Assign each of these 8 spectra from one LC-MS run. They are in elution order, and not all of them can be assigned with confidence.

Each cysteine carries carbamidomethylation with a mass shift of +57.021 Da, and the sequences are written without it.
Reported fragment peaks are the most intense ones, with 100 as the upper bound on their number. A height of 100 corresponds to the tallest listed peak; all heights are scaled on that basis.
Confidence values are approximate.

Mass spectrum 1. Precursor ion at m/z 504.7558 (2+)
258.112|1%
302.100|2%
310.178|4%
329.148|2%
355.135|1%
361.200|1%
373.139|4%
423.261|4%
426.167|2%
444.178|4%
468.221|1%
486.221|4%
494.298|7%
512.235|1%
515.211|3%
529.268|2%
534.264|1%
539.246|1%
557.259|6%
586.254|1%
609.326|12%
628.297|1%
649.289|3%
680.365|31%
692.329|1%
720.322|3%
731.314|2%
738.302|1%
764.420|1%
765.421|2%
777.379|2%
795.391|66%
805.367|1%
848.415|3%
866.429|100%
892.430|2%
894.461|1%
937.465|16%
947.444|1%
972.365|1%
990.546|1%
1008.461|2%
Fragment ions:
* 310.178 = y2 +YK
* 423.261 = y3 +L
* 494.298 = y4 +A
* 609.326 = y5 +D
* 680.365 = y6 +A
* 795.391 = y7 +D
* 866.429 = y8 +A
* 937.465 = y9 +A
* 329.148 = b4
* 515.211 = b6 +AD
* 586.254 = b7 +A
* 777.379 = y7-H2O
* 848.415 = y8-H2O
* 302.100 = internal DAD
* 373.139 = internal ADAD
What it could be:
1) AAADADALYK (99%)

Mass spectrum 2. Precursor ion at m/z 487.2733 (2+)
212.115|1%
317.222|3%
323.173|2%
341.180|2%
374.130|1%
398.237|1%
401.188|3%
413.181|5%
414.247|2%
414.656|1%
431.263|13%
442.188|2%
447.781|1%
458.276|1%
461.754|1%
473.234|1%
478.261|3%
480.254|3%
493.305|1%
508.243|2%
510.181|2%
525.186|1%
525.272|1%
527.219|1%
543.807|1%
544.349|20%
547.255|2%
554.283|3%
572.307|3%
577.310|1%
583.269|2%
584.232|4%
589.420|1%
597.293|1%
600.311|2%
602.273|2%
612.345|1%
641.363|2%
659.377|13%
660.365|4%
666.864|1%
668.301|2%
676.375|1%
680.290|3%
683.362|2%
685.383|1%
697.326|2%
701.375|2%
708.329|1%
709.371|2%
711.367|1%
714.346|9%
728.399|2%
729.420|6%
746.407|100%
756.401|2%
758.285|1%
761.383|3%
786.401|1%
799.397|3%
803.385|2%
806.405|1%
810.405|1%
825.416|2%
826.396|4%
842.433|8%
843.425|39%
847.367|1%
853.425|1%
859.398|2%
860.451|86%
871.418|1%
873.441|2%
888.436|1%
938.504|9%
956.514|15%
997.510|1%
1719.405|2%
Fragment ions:
* 317.222 = y3 +GIK
* 431.263 = y4 +N
* 544.349 = y5 +I
* 659.377 = y6 +D
* 746.407 = y7 +S
* 860.451 = y8 +N
* 714.346 = b7
* 641.363 = y6-H2O
* 728.399 = y7-H2O
* 842.433 = y8-H2O
* 843.425 = y8-NH3
* 525.272 = b5-H2O
* 697.326 = b7-NH3
* 810.405 = b8-NH3
* 478.261 = precursor-H2O(2+)
What it could be:
1) LNSDINGIK (99%)

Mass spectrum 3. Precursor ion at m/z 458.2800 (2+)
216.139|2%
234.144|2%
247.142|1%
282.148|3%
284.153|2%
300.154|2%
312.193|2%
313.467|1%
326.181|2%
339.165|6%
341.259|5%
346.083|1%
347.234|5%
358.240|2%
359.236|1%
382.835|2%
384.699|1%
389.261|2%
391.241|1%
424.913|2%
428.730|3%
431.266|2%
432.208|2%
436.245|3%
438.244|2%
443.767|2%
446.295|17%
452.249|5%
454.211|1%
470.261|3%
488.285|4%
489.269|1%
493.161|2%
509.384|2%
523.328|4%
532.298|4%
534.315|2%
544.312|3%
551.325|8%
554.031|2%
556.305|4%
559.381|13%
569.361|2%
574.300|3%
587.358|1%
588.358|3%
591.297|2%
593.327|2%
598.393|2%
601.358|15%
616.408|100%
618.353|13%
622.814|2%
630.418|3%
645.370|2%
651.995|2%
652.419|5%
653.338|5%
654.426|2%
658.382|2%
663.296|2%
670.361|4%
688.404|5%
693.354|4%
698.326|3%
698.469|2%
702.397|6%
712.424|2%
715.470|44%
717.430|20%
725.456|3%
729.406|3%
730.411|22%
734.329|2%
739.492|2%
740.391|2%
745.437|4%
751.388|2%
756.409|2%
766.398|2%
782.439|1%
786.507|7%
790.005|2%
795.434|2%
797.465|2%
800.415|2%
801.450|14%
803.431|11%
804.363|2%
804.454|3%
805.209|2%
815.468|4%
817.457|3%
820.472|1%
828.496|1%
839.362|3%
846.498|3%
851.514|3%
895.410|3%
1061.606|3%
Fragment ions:
* 234.144 = y2 +SK
* 347.234 = y3 +L
* 446.295 = y4 +V
* 559.381 = y5 +L
* 616.408 = y6 +G
* 715.470 = y7 +V
* 358.240 = y7(2+)
* 786.507 = y8 +A
* 300.154 = b3 +EAV
* 470.261 = b5 +GL
* 598.393 = y6-H2O
* 282.148 = b3-H2O
* 339.165 = b4-H2O
* 452.249 = b5-H2O
* 551.325 = b6-H2O
What it could be:
1) EAVGLVLSK (99%)

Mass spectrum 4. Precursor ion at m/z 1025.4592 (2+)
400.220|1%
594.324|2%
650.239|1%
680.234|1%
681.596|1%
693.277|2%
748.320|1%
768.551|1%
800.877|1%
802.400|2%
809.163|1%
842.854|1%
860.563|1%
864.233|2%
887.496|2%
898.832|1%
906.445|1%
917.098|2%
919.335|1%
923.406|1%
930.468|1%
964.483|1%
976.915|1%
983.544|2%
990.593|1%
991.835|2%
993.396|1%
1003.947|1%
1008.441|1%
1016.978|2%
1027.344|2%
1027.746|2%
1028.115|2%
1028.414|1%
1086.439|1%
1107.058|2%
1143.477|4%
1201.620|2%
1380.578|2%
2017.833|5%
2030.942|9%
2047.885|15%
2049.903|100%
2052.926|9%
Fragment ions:
* 693.277 = y5
* 1086.439 = y8 +ETY
* 1143.477 = y9 +G
* 964.483 = b10
* 2049.903 = precursor
What it could be:
1) LGSTSINAYGETYCPTCR (60%)

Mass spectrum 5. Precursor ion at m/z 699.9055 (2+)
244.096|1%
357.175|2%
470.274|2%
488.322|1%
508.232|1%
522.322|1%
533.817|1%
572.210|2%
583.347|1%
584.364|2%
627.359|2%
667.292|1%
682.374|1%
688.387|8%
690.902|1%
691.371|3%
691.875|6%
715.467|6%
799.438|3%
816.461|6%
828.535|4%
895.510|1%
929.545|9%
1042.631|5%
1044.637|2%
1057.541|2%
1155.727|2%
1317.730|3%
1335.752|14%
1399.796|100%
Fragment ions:
* 688.387 = y6
* 816.461 = y7 +Q
* 929.545 = y8 +L
* 1042.631 = y9 +L
* 1155.727 = y10 +L
* 244.096 = b2 +DQ
* 357.175 = b3 +L
* 583.347 = b5 +LL
* 799.438 = y7-NH3
* 690.902 = precursor-H2O(2+)
What it could be:
1) DQLLLQGLENKK (90%)

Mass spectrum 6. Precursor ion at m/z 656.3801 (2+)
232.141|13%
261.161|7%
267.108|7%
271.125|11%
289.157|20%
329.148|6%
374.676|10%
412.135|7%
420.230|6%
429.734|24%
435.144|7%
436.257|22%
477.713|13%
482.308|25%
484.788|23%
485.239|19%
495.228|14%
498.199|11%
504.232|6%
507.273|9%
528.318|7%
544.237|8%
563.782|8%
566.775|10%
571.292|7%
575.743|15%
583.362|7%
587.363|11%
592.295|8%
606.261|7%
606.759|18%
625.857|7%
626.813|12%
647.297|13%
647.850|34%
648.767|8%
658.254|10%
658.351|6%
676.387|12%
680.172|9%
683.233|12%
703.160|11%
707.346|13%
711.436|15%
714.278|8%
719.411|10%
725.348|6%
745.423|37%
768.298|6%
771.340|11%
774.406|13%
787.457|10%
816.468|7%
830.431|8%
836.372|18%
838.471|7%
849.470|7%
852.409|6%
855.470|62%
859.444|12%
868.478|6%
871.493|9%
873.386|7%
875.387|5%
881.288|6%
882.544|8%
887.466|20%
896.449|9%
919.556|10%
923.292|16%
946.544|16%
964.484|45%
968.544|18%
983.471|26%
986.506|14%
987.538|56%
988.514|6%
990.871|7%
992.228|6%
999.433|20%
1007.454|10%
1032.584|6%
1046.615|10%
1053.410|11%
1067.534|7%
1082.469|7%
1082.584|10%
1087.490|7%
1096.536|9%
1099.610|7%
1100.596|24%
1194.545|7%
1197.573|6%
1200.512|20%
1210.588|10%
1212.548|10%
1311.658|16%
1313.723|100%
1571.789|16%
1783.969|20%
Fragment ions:
* 482.308 = y4
* 583.362 = y5 +T
* 855.470 = y8 +ASN
* 986.506 = y9 +M
* 1099.610 = y10 +I
* 528.318 = b5
* 830.431 = b8 +SNT
* 485.239 = y9-NH3(2+)
* 1082.584 = y10-NH3
What it could be:
1) LVIMASNTPPLR (90%)

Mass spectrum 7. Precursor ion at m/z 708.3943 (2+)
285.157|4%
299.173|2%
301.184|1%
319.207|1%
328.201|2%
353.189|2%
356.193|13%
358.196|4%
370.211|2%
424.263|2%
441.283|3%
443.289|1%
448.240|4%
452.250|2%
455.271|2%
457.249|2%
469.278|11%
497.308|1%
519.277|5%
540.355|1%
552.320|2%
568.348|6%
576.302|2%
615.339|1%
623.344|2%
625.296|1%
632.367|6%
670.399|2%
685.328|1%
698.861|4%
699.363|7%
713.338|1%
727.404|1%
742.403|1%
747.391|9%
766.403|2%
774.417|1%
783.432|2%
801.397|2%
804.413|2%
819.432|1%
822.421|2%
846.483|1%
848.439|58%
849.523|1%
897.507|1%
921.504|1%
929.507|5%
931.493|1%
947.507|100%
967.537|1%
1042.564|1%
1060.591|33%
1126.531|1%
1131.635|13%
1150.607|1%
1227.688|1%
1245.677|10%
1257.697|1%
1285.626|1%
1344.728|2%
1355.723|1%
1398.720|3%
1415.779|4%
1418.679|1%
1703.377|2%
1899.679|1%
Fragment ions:
* 448.240 = y4
* 519.277 = y5 +A
* 632.367 = y6 +L
* 747.391 = y7 +D
* 848.439 = y8 +T
* 947.507 = y9 +V
* 1060.591 = y10 +I
* 1131.635 = y11 +A
* 1245.677 = y12 +N
* 623.344 = y12(2+)
* 1344.728 = y13 +V
* 285.157 = b3 +AVN
* 356.193 = b4 +A
* 469.278 = b5 +I
* 568.348 = b6 +V
* 897.507 = b9 +TDL
* 301.184 = y3-H2O
* 615.339 = y6-NH3
* 929.507 = y9-H2O
* 452.250 = b5-NH3
* 766.403 = b8-H2O
* 328.201 = a4
* 441.283 = a5
* 540.355 = a6
* 1415.779 = precursor
* 299.173 = internal NAI
What it could be:
1) AVNAIVTDLAETAK (99%)

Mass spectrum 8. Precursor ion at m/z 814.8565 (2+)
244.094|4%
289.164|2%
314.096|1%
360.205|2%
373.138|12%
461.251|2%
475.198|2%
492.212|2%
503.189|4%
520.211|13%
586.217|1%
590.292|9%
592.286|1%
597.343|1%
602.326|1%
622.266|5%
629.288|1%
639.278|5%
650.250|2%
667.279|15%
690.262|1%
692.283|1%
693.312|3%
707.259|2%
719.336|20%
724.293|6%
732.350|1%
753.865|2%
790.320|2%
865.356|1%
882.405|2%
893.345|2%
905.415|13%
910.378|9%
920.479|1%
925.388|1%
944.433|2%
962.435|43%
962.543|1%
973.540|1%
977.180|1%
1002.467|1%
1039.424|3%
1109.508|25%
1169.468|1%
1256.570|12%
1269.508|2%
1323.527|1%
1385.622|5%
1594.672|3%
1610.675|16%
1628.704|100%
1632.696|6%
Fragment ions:
* 289.164 = y3 +GGR
* 360.205 = y4 +A
* 461.251 = y5 +T
* 590.292 = y6 +E
* 719.336 = y7 +E
* 905.415 = y8 +W
* 962.435 = y9 +G
* 1109.508 = y10 +F
* 1256.570 = y11 +F
* 1385.622 = y12 +E
* 693.312 = y12(2+)
* 244.094 = b2 +NE
* 373.138 = b3 +E
* 520.211 = b4 +F
* 667.279 = b5 +F
* 724.293 = b6 +G
* 910.378 = b7 +W
* 1039.424 = b8 +E
* 1269.508 = b10 +ET
* 944.433 = y9-H2O
* 650.250 = b5-NH3
* 893.345 = b7-NH3
* 1323.527 = b11-NH3
* 492.212 = a4
* 639.278 = a5
* 1628.704 = precursor
What it could be:
1) NEEFFGWEETAGGR (99%)

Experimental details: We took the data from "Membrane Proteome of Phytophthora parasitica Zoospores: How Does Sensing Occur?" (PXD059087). Derived from Phytophthora nicotianae. The study asks which membrane proteins of Phytophthora parasitica zoospores could mediate environmental sensing, and whether they are polarized between flagella and cell body. Flagella and cell bodies were separated by vortexing, enriched for membrane proteins, gel-fractionated into bands and analysed by label-free LC-MS/MS in four biological replicates per fraction. Recorded for this sample: material: zoospore flagella membrane fraction; time: zoospore stage; medium: V8 liquid medium, then 2% water agar for 7 days, zoospores released in water; extract: membrane-enriched (Mem-PER), SDS-PAGE gel band in-gel tryptic digest. Proteins were digested with trypsin. Acquisition was done on timsTOF Pro.